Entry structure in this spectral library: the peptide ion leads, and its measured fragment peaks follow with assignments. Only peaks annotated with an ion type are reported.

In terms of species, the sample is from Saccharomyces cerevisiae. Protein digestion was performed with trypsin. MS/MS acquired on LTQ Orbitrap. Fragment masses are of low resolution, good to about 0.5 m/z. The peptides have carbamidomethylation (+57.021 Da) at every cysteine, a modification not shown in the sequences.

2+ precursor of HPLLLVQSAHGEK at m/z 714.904
235.2(3) "b2"
330.3(2) "b3-H2O"
641.9(3) "b12^2"
646.5(9) "y12^2"
706.1(100) "prec-H2O^2"
1081.6(3) "y10"
1194.6(6) "y11"
1195.7(2) "y11 isotope"
Confidence in the match: very high

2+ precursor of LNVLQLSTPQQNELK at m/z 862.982
440.3(12) "b4"
503.2(14) "y4"
551.4(11) "b5-NH3"
568.3(15) "b5"
631.4(9) "y5"
664.4(13) "b6-NH3"
681.4(35) "b6"
682.5(9) "b6 isotope"
751.5(10) "b7-NH3"
768.5(20) "b7"
838.4(40) "y7-H2O"
851.5(32) "b8-H2O"
957.5(69) "y8"
1044.6(100) "y9"
1140.5(19) "y10-NH3"
1157.6(49) "y10"
1268.7(11) "y11-NH3"
1285.7(26) "y11"
Confidence in the match: very high

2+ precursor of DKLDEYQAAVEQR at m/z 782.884
244.3(9) "b2"
303.2(34) "y2"
339.4(15) "b3-H2O"
357.2(16) "b3"
414.3(7) "y3-H2O"
432.4(25) "y3"
472.2(24) "b4"
531.4(37) "y4"
583.3(7) "b5-H2O"
601.4(16) "b5"
602.4(44) "y5"
673.3(67) "y6"
674.5(7) "y6 isotope"
716.5(11) "y12-H2O^2"
725.5(81) "y12^2"
746.3(18) "b6-H2O"
764.4(100) "b6"
773.8(36) "prec-H2O^2"
801.5(48) "y7"
892.4(15) "b7"
963.5(21) "b8"
964.5(85) "y8"
965.4(7) "y8 isotope"
1034.6(34) "b9"
1093.6(78) "y9"
1094.7(10) "y9 isotope"
1133.6(45) "b10"
1208.6(84) "y10"
1209.5(9) "y10 isotope"
1244.5(8) "b11-H2O"
1262.5(27) "b11"
1263.7(6) "b11 isotope"
1321.7(46) "y11"
Confidence in the match: very high

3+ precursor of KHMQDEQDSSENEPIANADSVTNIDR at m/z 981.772
517.2(11) "y4"
618.3(42) "y5"
684.6(12) "y13-H2O^2"
693.4(37) "y13^2"
717.6(15) "y6"
770.8(19) "b13-H2O^2"
779.9(100) "b13^2"
804.5(37) "y7"
828.5(17) "b14^2"
884.8(85) "b15^2"
919.5(53) "y8"
920.4(67) "b16^2"
966.6(11) "y18^2"
1070.7(41) "b19^2"
1104.6(60) "y10"
1105.5(27) "y10 isotope"
1114.3(19) "b20^2"
1175.6(61) "y11"
1176.6(20) "y11 isotope"
1274.3(22) "y23^2"
1315.6(12) "b11"
1327.9(39) "b24^2"
1385.2(24) "b25^2"
1558.6(53) "b13"
1559.6(24) "b13 isotope"
Confidence in the match: very high

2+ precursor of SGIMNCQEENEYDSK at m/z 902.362
349.3(5) "y3"
503.2(4) "b5"
512.4(8) "y4"
641.4(5) "y5"
646.4(3) "b6-NH3"
651.3(3) "y10^2"
708.5(5) "y11^2"
755.3(12) "y6"
756.4(5) "y6 isotope"
773.8(15) "y12^2"
830.5(45) "y13^2"
866.4(27) "y7-H2O"
884.5(100) "y7"
885.5(20) "y7 isotope"
995.4(3) "y8-H2O"
1013.6(11) "y8"
1014.6(4) "y8 isotope"
1049.3(3) "b9"
1124.5(5) "y9-NH3"
1141.5(6) "y9"
1142.5(4) "y9 isotope"
1146.5(4) "b10-NH3"
1275.4(7) "b11-NH3"
1276.5(3) "b11-NH3 isotope"
1284.6(3) "y10-NH3"
1292.5(6) "b11"
1301.5(12) "y10"
1302.5(5) "y10 isotope"
1415.6(16) "y11"
1416.5(9) "y11 isotope"
1438.5(4) "b12-NH3"
1455.6(4) "b12"
1456.6(3) "b12 isotope"
1546.7(5) "y12"
1570.4(9) "b13"
1571.5(7) "b13 isotope"
Confidence in the match: very high